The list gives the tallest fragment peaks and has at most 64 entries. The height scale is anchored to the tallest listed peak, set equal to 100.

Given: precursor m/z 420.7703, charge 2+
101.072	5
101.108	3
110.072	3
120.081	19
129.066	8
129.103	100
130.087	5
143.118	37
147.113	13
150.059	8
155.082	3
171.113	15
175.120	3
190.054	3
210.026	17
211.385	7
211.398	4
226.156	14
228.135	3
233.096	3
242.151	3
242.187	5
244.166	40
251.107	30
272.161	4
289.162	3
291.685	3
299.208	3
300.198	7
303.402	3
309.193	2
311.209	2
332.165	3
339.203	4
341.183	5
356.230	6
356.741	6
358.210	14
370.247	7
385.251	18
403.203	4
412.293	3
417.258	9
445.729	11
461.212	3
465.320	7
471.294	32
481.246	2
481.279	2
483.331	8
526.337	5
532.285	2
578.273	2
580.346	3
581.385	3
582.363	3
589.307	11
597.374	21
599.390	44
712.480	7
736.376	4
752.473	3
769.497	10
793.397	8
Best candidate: AGLKINPK
Reliability: almost certain
PTMs: none | Formula: C38H69N11O10 | Theoretical neutral mass: 839.5229 Da | Precursor error: +3.8 ppm | Intensity explained: 72% | Bonds covered: 7 of 7 | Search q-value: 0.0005
Matched peaks: 101.072 a2; 101.108 K immonium; 129.066 b2; 129.103 y1-H2O; 130.087 y1-NH3; 143.118 GL-CO internal; 147.113 y1; 171.113 GL internal; 226.156 y2-H2O; 228.135 IN internal; 242.151 b3; 242.187 LK internal; 244.166 y2; 291.685 y5-NH3^2; 299.208 GLK internal; 300.198 y5^2; 339.203 b7-NH3^2; 341.183 y3-NH3; 356.230 KIN internal; 356.741 y6^2; 358.210 y3; 370.247 b4; 385.251 y7^2; 412.293 GLKI internal; 465.320 b5-H2O; 471.294 y4; 483.331 b5; 580.346 b6-NH3; 582.363 y5-NH3; 597.374 b6; 599.390 y5; 712.480 y6; 752.473 y7-NH3; 769.497 y7

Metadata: Biological source: Drosophila melanogaster. Protease for the digest: trypsin. Fragmentation = HCD.